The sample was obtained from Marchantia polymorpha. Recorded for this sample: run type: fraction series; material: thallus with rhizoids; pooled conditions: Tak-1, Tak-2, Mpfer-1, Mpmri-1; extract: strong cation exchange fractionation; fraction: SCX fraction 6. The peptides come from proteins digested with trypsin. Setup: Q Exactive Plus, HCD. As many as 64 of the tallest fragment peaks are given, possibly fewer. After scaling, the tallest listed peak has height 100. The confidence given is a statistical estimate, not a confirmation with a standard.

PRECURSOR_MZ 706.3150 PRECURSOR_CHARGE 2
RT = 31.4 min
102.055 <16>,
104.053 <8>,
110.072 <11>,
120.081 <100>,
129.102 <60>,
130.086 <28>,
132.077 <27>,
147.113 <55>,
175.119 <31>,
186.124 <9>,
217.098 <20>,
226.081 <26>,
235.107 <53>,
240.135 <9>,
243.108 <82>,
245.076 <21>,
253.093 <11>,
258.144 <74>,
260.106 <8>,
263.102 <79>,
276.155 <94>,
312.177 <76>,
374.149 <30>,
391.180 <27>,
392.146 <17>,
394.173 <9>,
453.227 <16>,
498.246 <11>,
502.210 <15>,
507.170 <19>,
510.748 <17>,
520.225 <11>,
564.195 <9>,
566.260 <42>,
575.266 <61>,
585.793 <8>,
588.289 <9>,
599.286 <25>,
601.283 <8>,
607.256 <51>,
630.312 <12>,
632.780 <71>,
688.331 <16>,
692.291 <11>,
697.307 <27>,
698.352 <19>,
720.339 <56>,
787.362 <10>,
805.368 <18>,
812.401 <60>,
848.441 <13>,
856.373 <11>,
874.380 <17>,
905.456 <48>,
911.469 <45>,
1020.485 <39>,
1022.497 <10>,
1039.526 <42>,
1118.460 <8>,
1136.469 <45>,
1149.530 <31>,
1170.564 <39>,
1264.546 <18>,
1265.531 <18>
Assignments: y1+ +K 147.113, y2+ +E 276.155, y3+ +D 391.180, y4+ +E 520.225, y5+ +S 607.256, y6+ +L 720.339, y7+ +K 848.441, y8+ +G 905.456, y8++ 453.227, y9+ +D 1020.485, y9++ 510.748, y10+ +E 1149.530, y10++ 575.266, y11+ +D 1264.546, y11++ 632.780, b2+ +FD 263.102, b3+ +E 392.146, b4+ +D 507.170, b5+ +G 564.195, b6+ +K 692.291, b7+ +L 805.368, b10+ +SED 1136.469, b11+ +E 1265.531, y1-H2O+ 129.102, y1-NH3+ 130.086, y2-H2O+ 258.144, y3-NH3+ 374.149, y4-H2O+ 502.210, y10-H2O++ 566.260, b7-H2O+ 787.362, b8-H2O+ 874.380, b10-H2O+ 1118.460, a2+ 235.107, p-H2O++ 697.307, internal GK 186.124, internal DE 245.076, E immonium 102.055, F immonium 120.081
Top hit: FDEDGKLSEDEK (confidence 99%)
Mods: none; Elemental formula: C59H90N14O26; Calculated mass: 1410.6151 Da; Precursor mass error: +0.3 ppm; Share of listed intensity explained: 68%; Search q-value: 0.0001; Precursor neutral mass: 1410.615 Da; Stretches of unproven order: none